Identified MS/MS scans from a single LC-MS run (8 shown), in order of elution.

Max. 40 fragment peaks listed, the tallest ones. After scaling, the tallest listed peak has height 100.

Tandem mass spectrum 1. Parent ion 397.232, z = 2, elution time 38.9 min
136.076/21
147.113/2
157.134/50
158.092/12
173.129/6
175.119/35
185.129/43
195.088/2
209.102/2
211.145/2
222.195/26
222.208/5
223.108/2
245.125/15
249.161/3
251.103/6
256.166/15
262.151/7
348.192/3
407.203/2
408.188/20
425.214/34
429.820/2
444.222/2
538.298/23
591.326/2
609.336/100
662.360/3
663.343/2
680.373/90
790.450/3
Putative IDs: {"IAAIYSR": "99%"}
Mods: none | Elemental formula: C36H60N10O10 | Cleavages seen: 6 of 6 | Organism: Cajanus cajan
Assigned peaks: 136.08 imm Y, 157.13 a2, 158.09 y1-NH3, 175.12 y1, 185.13 b2, 223.11 int(YS-CO), 245.13 y2-NH3, 251.10 int(YS), 256.17 b3, 262.15 y2, 348.19 int(AIY), 407.20 y3-H2O, 408.19 y3-NH3, 425.21 y3, 538.30 y4, 591.33 y5-H2O, 609.34 y5, 662.36 y6-H2O, 663.34 y6-NH3, 680.37 y6

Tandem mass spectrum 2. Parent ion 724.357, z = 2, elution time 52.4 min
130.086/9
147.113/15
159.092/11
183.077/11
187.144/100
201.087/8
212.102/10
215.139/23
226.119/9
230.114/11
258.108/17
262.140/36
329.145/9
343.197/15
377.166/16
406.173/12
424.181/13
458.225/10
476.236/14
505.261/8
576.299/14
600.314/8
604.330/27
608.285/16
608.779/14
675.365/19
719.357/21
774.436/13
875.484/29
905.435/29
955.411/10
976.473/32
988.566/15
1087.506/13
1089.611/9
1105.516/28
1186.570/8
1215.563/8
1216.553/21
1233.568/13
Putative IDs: {"TLQEAWDKVDDK": "99%"}
Mods: none | Elemental formula: C63H98N16O23 | Cleavages seen: 10 of 11 | Organism: Cajanus cajan
Assigned peaks: 130.09 y1-NH3, 147.11 y1, 159.09 imm W, 187.14 a2, 215.14 b2, 262.14 y2, 329.15 int(QEA), 343.20 b3, 377.17 y3, 458.23 y4-H2O, 476.24 y4, 604.33 y5, 608.29 y10-H2O++, 608.78 y10-NH3++, 719.36 y6, 905.44 y7, 976.47 y8, 1087.51 y9-H2O, 1105.52 y9, 1186.57 b10, 1215.56 y10-H2O, 1216.55 y10-NH3, 1233.57 y10
Apparently also in the isolation window: EAGTTITVVAEQTK (2+, m/z 724.39): 201.09 b2, 258.11 b3, 505.26 y4, 576.30 y5, 675.37 y6, 774.44 y7, 875.48 y8, 988.57 y9, 1089.61 y10

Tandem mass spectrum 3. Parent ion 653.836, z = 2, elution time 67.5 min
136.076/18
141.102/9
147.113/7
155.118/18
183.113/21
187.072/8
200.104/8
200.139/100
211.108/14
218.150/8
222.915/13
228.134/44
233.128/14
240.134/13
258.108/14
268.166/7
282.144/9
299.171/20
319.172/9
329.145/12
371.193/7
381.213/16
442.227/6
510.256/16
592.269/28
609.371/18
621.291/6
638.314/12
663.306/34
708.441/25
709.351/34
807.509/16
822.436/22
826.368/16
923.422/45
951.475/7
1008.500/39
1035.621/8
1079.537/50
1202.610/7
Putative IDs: {"NLAGEIAQEYAK": "99%"}
Mods: none | Elemental formula: C57H91N15O20 | Cleavages seen: 10 of 11 | Organism: Cajanus cajan
Assigned peaks: 136.08 imm Y, 147.11 y1, 187.07 int(GE), 200.10 int(AQ), 200.14 a2, 211.11 b2-NH3, 218.15 y2, 228.13 b2, 258.11 int(QE), 282.14 b3-NH3, 299.17 b3, 329.15 int(AQE), 371.19 int(LAGE), 381.21 y3, 442.23 int(EIAQ), 510.26 y4, 621.29 y5-NH3, 638.31 y5, 709.35 y6, 822.44 y7, 951.48 y8, 1008.50 y9, 1079.54 y10

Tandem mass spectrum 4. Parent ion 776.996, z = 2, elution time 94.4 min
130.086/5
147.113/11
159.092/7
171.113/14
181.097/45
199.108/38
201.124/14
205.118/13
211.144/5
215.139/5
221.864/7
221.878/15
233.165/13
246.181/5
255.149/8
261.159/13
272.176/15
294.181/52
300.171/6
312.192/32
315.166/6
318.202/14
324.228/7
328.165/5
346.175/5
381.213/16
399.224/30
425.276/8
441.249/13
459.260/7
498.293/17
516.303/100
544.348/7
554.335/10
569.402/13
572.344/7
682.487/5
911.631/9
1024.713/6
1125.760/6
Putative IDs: {"WLQTITKLPILVK": "90%"}
Mods: none | Elemental formula: C76H129N17O17 | Cleavages seen: 8 of 12 | Organism: Cajanus cajan
Assigned peaks: 130.09 y1-NH3, 147.11 y1, 159.09 imm W, 246.18 y2, 272.18 a2, 300.17 b2, 569.40 y5, 682.49 y6, 911.63 y8, 1024.71 y9, 1125.76 y10

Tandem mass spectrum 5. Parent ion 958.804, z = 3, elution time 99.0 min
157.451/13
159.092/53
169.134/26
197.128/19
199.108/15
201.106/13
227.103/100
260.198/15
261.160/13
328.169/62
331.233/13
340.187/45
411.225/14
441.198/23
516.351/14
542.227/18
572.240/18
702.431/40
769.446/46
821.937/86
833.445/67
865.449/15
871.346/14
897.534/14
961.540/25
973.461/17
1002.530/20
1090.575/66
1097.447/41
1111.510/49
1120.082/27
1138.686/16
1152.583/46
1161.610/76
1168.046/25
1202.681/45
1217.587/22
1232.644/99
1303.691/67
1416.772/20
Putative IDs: {"MPVEDPSDPEWELFLQKPEVTM(ox)LK": "90%"}
Mods: oxidation on M22 | Elemental formula: C130H200N28O41S2 | Cleavages seen: 8 of 23 | Organism: Cajanus cajan
Assigned peaks: 159.09 imm W, 201.11 a2, 260.20 y2, 328.17 b3, 441.20 int(PVED), 542.23 int(PEWE), 572.24 b5, 769.45 y7-CH4SO, 833.45 y7, 871.35 b8, 961.54 y8, 1002.53 y16++, 1097.45 b10, 1138.69 y10-CH4SO, 1202.68 y10

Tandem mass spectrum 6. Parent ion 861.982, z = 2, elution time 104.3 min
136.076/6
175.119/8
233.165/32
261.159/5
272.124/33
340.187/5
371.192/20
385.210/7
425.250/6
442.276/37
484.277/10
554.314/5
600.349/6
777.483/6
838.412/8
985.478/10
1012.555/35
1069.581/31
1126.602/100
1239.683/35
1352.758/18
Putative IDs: {"DGVVLLGGPSWTVPLGR": "99%"}
Mods: none | Elemental formula: C79H127N21O22 | Cleavages seen: 8 of 16 | Organism: Cajanus cajan
Assigned peaks: 175.12 y1, 272.12 b3, 371.19 b4, 425.25 y4-NH3, 442.28 y4, 484.28 b5, 1012.56 y9, 1069.58 y10, 1126.60 y11, 1239.68 y12, 1352.76 y13

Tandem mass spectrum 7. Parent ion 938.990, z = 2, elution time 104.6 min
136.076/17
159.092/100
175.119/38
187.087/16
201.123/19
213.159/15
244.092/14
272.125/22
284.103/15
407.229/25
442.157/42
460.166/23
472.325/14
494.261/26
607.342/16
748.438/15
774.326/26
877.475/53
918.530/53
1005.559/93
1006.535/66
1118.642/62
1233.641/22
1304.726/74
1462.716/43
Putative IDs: {"SEDGAIWLSPTLLSPYK": "99%"}
Mods: none | Elemental formula: C87H133N19O27 | Cleavages seen: 8 of 16 | Organism: Cajanus cajan
Assigned peaks: 136.08 imm Y, 159.09 imm W, 201.12 int(LS), 244.09 int(DGA), 407.23 y3, 442.16 b5-H2O, 460.17 b5, 494.26 y4, 607.34 y5, 918.53 y8, 1005.56 y9, 1118.64 y10, 1304.73 y11

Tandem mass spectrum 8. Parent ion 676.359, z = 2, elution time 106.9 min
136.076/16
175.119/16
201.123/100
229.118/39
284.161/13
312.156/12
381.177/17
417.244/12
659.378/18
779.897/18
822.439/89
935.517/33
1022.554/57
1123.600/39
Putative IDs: {"DLTSIYEILER": "99%"}
Mods: none | Elemental formula: C60H98N14O21 | Cleavages seen: 7 of 10 | Organism: Cajanus cajan
Assigned peaks: 136.08 imm Y, 175.12 y1, 201.12 a2, 229.12 b2, 312.16 b3-H2O, 417.24 y3, 659.38 y5, 822.44 y6, 935.52 y7, 1022.55 y8, 1123.60 y9

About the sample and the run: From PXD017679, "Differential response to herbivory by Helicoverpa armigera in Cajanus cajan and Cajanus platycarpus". The sample was prepared from Cajanus cajan. Sample conditions: material: leaf. Protease used: trypsin. MS/MS acquired on Q Exactive HF.